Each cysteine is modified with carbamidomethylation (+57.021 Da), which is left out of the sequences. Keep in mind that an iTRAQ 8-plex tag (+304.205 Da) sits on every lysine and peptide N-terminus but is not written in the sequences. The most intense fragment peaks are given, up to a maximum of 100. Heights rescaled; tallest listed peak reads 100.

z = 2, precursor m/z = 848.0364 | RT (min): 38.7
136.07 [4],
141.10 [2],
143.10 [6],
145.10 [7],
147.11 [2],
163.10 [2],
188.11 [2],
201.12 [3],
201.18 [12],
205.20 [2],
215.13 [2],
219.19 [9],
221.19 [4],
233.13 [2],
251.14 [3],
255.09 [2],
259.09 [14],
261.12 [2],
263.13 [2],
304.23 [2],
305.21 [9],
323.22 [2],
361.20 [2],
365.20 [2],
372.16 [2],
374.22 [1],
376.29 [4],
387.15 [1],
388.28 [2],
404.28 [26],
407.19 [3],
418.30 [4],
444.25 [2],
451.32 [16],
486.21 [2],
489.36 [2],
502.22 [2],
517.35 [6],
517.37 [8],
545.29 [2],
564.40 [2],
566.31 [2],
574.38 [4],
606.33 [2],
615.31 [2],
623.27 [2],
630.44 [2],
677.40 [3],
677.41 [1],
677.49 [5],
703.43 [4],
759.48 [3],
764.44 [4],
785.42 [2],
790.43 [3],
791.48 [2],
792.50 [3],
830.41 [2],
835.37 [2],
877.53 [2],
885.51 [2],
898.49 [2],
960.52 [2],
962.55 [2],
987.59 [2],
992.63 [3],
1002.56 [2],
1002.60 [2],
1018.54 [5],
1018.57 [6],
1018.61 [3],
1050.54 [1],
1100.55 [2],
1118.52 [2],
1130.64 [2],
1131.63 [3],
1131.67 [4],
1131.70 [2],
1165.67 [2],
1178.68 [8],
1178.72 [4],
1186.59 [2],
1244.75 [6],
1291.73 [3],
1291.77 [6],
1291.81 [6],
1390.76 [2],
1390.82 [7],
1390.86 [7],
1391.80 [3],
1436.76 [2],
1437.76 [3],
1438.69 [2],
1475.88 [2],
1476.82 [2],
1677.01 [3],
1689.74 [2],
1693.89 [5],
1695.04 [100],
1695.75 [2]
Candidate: VIGESLDLIK (confidence 0.99)
Mods: only the fixed ones
Molecular formula: C63[13C]14H135N17[15N]2O22
Error: +8.4 ppm
Explained intensity: 45%
Bonds covered: 8 of 9
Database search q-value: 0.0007
Identified fragments: a1 (376.29) | b1 (404.28) | y1 (451.32) | b2 (517.37) | y2 (564.40) | b3 (574.38) | y3 (677.49) | b4 (703.43) | y4 (792.50) | y6 (992.63) | b7 (1018.57) | b8 (1131.67) | y8 (1178.68) | b9 (1244.75) | y9 (1291.77) | parent (1695.04)

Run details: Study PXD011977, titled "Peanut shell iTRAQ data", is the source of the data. Sample species: Arachis hypogaea. Sample details: run type: fraction series; material: shell; extract: high-pH reversed-phase peptide fraction; itraq channels: mixed treatment conditions. Protease: trypsin. The mass spectrometer was TripleTOF 5600.